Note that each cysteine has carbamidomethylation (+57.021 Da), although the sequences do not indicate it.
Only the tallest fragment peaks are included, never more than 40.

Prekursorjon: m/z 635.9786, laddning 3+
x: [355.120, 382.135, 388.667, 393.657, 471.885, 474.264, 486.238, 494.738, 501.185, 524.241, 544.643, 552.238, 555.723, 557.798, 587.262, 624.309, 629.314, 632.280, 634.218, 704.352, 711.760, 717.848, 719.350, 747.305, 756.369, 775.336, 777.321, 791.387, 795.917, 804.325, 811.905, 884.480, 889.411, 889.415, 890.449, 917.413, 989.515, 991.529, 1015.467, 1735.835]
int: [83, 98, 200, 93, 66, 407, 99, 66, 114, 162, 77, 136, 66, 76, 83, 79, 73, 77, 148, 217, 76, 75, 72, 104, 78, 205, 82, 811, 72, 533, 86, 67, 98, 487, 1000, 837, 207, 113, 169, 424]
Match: GIDEHDHLVVSTELEGR
Confidence in the match: high
Not ruled out: none close
Precursor mass error: -4.6 ppm
Bond coverage: 8 of 16
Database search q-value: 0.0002
Annotated peaks: 890.45 y(8); 917.41 b(8); 791.39 y(7); 804.33 b(7); 1735.84 y(15); 474.26 y(4); 704.35 y(6); 989.52 y(9); 524.24 a(5); 552.24 b(5); 382.14 int(DEH); 889.41 a(8); 393.66 b(7)-H2O^2

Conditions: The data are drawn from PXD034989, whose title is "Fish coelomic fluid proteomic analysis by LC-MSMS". Digested with trypsin. The spectra were recorded on timsTOF Pro.